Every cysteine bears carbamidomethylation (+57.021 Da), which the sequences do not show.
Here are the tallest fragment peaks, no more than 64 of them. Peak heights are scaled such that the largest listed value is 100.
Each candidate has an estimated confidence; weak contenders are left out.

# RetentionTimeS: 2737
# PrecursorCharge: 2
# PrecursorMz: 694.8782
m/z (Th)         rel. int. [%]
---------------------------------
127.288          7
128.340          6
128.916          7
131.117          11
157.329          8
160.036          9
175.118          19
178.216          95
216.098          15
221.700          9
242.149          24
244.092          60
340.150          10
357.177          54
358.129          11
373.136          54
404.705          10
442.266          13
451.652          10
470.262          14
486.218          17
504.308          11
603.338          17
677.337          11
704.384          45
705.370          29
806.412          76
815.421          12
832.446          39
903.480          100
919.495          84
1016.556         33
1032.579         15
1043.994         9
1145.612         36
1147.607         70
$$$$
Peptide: LQDILTNSK[GG]SR
Assignment confidence: 99%
Formula: C57H101N19O21
Monoisotopic mass: 1387.7419 Da
Precursor error: -0.1 ppm
Protein match: GRIP1-associated protein 1 (GRIPAP1, Q4V328)
Position in protein: 632-642
Species: Homo sapiens
Neutral mass: 1387.742 Da
Fragment assignments: y1 (175.118); b2 (242.149); b3-NH3 (340.150); b3 (357.177); a4 (442.266); b4 (470.262); y5 (705.370); y6 (806.412); y7 (919.495); y8 (1032.579); y9 (1147.607)

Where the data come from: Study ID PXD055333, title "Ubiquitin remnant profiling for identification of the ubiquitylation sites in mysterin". The origin of the sample is Homo sapiens. The peptides result from digestion with trypsin. Instrument used: Orbitrap Fusion Lumos. Fragmentation used: HCD.